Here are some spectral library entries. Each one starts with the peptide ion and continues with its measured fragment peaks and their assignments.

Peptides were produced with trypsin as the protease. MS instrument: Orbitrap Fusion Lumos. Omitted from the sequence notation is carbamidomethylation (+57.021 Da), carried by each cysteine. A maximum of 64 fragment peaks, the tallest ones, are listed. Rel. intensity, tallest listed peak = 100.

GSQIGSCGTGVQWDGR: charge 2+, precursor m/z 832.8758
{101.071, 46} "Q immonium"
{127.050, 6} "b2-H2O"
{129.066, 7}
{129.102, 3}
{145.060, 4} "b2"
{147.112, 3}
{175.119, 7} "y1"
{197.129, 4}
{198.088, 4} "internal SQ-H2O"
{214.155, 4}
{216.099, 4} "internal SQ"
{230.077, 7}
{232.140, 48} "y2"
{255.108, 18} "b3-H2O"
{260.197, 10}
{273.119, 16} "b3"
{287.097, 6}
{312.128, 4}
{325.187, 4}
{327.128, 4}
{330.141, 5} "y3-NH3"
{345.224, 6}
{347.167, 12} "y3"
{358.135, 12}
{358.208, 3} "a4"
{373.278, 5}
{374.285, 5}
{386.203, 3} "b4"
{424.148, 8}
{426.200, 5} "b5-NH3"
{441.168, 12}
{442.174, 13}
{443.163, 4}
{459.180, 15}
{474.328, 4}
{475.331, 6}
{495.210, 3}
{510.235, 3}
{527.259, 6}
{533.245, 17} "y4"
{537.234, 7}
{538.230, 8}
{554.255, 8}
{555.255, 19}
{572.275, 3}
{573.271, 7}
{586.307, 3}
{602.385, 4}
{603.389, 17}
{644.280, 7} "y5-NH3"
{661.303, 18} "y5"
{760.374, 5} "y6"
{814.455, 6}
{815.437, 13}
{817.394, 24} "y7"
{918.439, 11} "y8"
{958.447, 3}
{975.461, 36} "y9"
{1135.494, 27} "y10"
{1222.523, 29} "y11"
{1261.535, 7} "y12-H2O"
{1279.546, 100} "y12"
{1392.632, 17} "y13"
{1502.681, 4} "y14-H2O"
Match probability: 0.99

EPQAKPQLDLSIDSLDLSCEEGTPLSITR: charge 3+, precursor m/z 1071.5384
{101.070, 5} "Q immonium"
{124.134, 4}
{129.102, 9}
{133.043, 5} "C(cam) immonium"
{148.797, 4}
{150.542, 4}
{162.282, 4}
{173.128, 10} "internal LS-CO"
{175.118, 13} "y1"
{178.214, 15}
{200.139, 5} "internal AK"
{201.124, 13} "internal LS"
{209.091, 6} "b2-H2O"
{226.118, 19} "internal PQ"
{248.068, 7} "internal SC"
{276.166, 14} "y2"
{279.461, 4}
{290.081, 6} "internal CE"
{298.140, 9} "internal DLS-H2O"
{316.149, 16} "internal DLS"
{337.150, 57} "b3-H2O"
{355.164, 5} "b3"
{377.114, 6} "internal SCE"
{389.250, 8} "y3"
{408.186, 13} "b4-H2O"
{426.396, 5}
{429.236, 6} "internal LDLS"
{431.174, 5} "internal DSLD"
{454.231, 16} "internal PQLD"
{476.281, 25} "y4"
{567.310, 7} "internal PQLDL"
{613.278, 6}
{653.365, 6}
{669.398, 6} "y6-NH3"
{686.418, 100} "y6"
{761.402, 8}
{787.469, 13} "y7"
{844.490, 33} "y8"
{858.406, 6}
{973.529, 42} "y9"
{989.498, 16} "b9-H2O"
{990.521, 6}
{1005.857, 6}
{1102.573, 43} "y10"
{1104.595, 7}
{1115.031, 6}
{1171.626, 8}
{1172.613, 7}
{1189.628, 10} "b11-H2O"
{1262.599, 57} "y11"
{1349.625, 35} "y12"
{1462.710, 21} "y13"
{1577.743, 20} "y14"
{1583.456, 6}
Match probability: 0.99